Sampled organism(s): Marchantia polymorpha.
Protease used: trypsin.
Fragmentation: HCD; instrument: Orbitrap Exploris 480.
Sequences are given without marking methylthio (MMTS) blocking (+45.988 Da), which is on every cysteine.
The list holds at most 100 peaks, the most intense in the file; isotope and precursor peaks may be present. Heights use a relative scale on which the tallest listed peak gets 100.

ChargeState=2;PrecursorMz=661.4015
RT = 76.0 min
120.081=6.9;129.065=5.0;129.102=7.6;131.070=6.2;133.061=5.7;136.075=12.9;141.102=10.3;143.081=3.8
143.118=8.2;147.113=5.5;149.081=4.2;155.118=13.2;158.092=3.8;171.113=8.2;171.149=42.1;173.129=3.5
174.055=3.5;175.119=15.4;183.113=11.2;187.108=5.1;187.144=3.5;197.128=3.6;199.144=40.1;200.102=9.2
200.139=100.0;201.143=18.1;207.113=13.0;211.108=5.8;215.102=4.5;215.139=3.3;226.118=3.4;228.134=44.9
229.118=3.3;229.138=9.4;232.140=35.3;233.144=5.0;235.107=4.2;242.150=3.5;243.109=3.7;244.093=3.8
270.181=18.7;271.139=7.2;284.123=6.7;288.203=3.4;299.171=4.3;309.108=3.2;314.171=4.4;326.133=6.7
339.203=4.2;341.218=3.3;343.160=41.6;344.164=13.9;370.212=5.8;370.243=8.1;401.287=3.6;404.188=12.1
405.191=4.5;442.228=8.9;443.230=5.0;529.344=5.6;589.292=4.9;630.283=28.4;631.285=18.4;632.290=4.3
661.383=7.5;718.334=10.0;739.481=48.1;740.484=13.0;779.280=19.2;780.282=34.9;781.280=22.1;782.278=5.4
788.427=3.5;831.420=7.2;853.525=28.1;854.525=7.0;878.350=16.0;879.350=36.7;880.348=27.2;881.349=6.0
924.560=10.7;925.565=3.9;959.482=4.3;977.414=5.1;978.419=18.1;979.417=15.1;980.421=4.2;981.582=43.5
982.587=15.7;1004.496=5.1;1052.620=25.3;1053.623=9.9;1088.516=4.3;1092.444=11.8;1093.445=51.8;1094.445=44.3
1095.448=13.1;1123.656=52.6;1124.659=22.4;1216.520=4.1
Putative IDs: {"VVAAGANPIQIIR": 0.99}
Molecular formula: C59H104N18O16
Calculated monoisotopic mass: 1320.7878 Da
Precursor error: +0.5 ppm
Share of listed intensity explained: 33%
Measured neutral mass: 1320.788 Da
Stretches of unproven order: P8-I9
Marked peaks:
1123.656,y_11
739.481,y_6
981.582,y_9
171.149,a_2
199.144,b_2
853.525,y_7
1052.620,y_10
1124.659,y_11 M+1
270.181,b_3
982.587,y_9 M+1
175.119,y_1
740.484,y_6 M+1
924.560,y_8
1053.623,y_10 M+1
200.102,internal-AAG
370.243,y_6^2
271.139,internal-AAGA
854.525,y_7 M+1
529.344,y_4
299.171,internal-VAAG
339.203,internal-PIQ
925.565,y_8 M+1
158.092,y_1-17
243.109,internal-GAN
401.287,y_3
242.150,internal-VAA
288.203,y_2
341.218,b_4